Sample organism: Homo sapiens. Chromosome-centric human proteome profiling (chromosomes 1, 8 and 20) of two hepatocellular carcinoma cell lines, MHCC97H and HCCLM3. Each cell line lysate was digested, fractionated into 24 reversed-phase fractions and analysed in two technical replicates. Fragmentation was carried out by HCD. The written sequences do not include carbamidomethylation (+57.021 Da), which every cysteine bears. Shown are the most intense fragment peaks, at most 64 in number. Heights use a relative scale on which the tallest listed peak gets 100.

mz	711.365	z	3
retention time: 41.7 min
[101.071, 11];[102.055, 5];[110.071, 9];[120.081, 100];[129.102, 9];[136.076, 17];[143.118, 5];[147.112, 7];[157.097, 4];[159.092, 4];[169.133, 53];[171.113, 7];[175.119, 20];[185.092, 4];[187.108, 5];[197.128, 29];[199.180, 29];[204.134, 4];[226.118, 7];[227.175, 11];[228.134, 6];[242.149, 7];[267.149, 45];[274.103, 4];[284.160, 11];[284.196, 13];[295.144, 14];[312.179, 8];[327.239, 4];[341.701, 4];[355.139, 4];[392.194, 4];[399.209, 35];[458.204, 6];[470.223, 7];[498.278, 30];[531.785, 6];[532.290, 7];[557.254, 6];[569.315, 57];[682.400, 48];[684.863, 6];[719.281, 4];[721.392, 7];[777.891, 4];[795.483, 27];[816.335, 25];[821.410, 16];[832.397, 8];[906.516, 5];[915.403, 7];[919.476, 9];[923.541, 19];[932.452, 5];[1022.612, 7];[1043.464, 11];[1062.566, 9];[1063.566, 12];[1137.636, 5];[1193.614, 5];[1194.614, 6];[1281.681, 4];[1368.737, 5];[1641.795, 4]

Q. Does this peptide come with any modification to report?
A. None to report.

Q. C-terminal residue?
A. Arginine, R.

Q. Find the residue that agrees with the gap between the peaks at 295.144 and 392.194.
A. Measured gap 97.050 versus residue mass 97.053: a match to proline (P).

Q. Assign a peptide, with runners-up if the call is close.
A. FFPVSGESGSDVQLLAVSHR
Estimated probability: 99%

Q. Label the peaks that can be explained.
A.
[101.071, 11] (immonium Q);[102.055, 5] (immonium E);[110.071, 9] (immonium H);[120.081, 100] (immonium F);[129.102, 9] (?);[136.076, 17] (?);[143.118, 5] (AV-CO internal);[147.112, 7] (?);[157.097, 4] (?);[159.092, 4] (?);[169.133, 53] (PV-CO internal);[171.113, 7] (AV internal);[175.119, 20] (y1);[185.092, 4] (?);[187.108, 5] (VS internal);[197.128, 29] (PV internal);[199.180, 29] (LL-CO internal);[204.134, 4] (?);[226.118, 7] (?);[227.175, 11] (LL internal);[228.134, 6] (VQ internal);[242.149, 7] (QL internal);[267.149, 45] (a2);[274.103, 4] (SGE internal);[284.160, 11] (PVS internal);[284.196, 13] (LAV internal);[295.144, 14] (b2);[312.179, 8] (y2);[327.239, 4] (?);[341.701, 4] (y6(2+));[355.139, 4] (?);[392.194, 4] (b3);[399.209, 35] (y3);[458.204, 6] (?);[470.223, 7] (PVSGE internal);[498.278, 30] (y4);[531.785, 6] (?);[532.290, 7] (?);[557.254, 6] (PVSGES internal);[569.315, 57] (y5);[682.400, 48] (y6);[684.863, 6] (y13(2+));[719.281, 4] (?);[721.392, 7] (?);[777.891, 4] (y15(2+));[795.483, 27] (y7);[816.335, 25] (?);[821.410, 16] (y16(2+));[832.397, 8] (?);[906.516, 5] (y8-NH3);[915.403, 7] (?);[919.476, 9] (y18(2+));[923.541, 19] (y8);[932.452, 5] (?);[1022.612, 7] (y9);[1043.464, 11] (?);[1062.566, 9] (?);[1063.566, 12] (?);[1137.636, 5] (y10);[1193.614, 5] (?);[1194.614, 6] (?);[1281.681, 4] (y12);[1368.737, 5] (y13);[1641.795, 4] (?)